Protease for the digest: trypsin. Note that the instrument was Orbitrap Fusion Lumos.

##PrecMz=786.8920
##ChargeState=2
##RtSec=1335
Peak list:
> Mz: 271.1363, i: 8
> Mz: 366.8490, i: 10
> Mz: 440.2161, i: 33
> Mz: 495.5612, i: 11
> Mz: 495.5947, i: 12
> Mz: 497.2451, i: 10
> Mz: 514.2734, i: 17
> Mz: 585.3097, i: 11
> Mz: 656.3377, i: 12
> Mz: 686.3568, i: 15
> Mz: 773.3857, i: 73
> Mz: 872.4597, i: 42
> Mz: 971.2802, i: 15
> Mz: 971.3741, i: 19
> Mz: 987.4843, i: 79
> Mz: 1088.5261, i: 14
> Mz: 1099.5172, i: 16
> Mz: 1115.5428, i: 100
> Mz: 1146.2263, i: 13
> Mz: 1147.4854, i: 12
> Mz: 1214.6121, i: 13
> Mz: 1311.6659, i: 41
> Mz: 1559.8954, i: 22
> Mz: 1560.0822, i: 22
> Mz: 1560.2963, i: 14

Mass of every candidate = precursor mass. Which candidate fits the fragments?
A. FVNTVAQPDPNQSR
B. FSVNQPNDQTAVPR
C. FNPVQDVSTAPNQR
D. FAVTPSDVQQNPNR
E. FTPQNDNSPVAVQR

FNPVQDVSTAPNQR, choice C.

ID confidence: very strong
Peak labels: 440.2161 (internal-PVQD), 497.2451 (y4-NH3), 514.2734 (y4), 585.3097 (y5), 656.3377 (y12²⁺), 686.3568 (y6), 773.3857 (y7), 872.4597 (y8), 987.4843 (y9), 1115.5428 (y10), 1214.6121 (y11), 1311.6659 (y12)